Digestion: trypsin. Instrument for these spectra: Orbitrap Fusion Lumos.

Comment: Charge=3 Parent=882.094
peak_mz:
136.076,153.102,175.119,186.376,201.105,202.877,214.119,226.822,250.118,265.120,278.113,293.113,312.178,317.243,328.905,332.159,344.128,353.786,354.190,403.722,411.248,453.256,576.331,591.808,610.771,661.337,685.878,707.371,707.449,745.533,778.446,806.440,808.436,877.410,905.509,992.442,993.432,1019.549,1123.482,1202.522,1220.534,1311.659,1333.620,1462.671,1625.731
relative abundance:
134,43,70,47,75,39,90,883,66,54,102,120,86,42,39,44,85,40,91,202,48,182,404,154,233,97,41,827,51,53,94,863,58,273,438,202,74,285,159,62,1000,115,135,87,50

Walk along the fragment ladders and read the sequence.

The neutral mass is 2643.260 Da for the 3+ precursor at m/z 882.094.

y series, reading in from the C-terminus, initial value water plus a proton (19.018):
y1 175.119: +156.101 = R
y2 312.178: +137.059 = H
y3 411.248: +99.070 = V
y5 661.337: +250.089 = maybe C + F, or S + Y; order not shown
y7 877.410: +216.073 = maybe D + T, or E + S; order not shown
y8 992.442: +115.032 = D
y9 1123.482: +131.040 = M
y10 1220.534: +97.052 = P
y11 1333.620: +113.086 = L/I
y12 1462.671: +129.051 = E
y13 1625.731: +163.060 = Y
What is left from the last y ion to MH+: 1018.54 = an unresolved gap

b-ion series, N-terminus onward, starting at 1.007 (a proton):
b? 576.331: +575.324 = maybe D + R, after taking off the terminal +304.21; order not shown
b? 707.371: +131.040 = M
b? 806.440: +99.069 = V
b? 905.509: +99.069 = V
b? 1019.549: +114.040 = N
b? 1311.659: +292.110 = maybe E + Y; order not shown

The steps fix <575.324>MVVNYELPMD<216.073><250.089>VHR, where a mass stands for residues that they leave open. Mass does not tell L from I, so L stands for either.

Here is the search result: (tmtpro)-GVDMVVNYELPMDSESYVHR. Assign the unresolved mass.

575.324 Da is (tmtpro)-GVD, whose residues add up to 575.324.
216.073 Da is SE, whose residues add up to 216.075.
250.089 Da is SY, whose residues add up to 250.095.
Peptide mass: 2643.263 Da (calculated).

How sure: 99%
Interpreted peaks: {"Y immonium": 136.076, "y1": 175.119, "internal-VN": 214.119, "internal-NY-28": 250.118, "internal-YE-28": 265.120, "internal-NY": 278.113, "internal-YE": 293.113, "y2": 312.178, "internal-PMD": 344.128, "y3": 411.248, "b3": 576.331, "y10^2": 610.771, "y5": 661.337, "b4": 707.371, "a5": 778.446, "b5": 806.440, "y7": 877.410, "b6": 905.509, "y8": 992.442, "b7": 1019.549, "y9": 1123.482, "y10-18": 1202.522, "y10": 1220.534, "b9": 1311.659, "y11": 1333.620, "y12": 1462.671, "y13": 1625.731}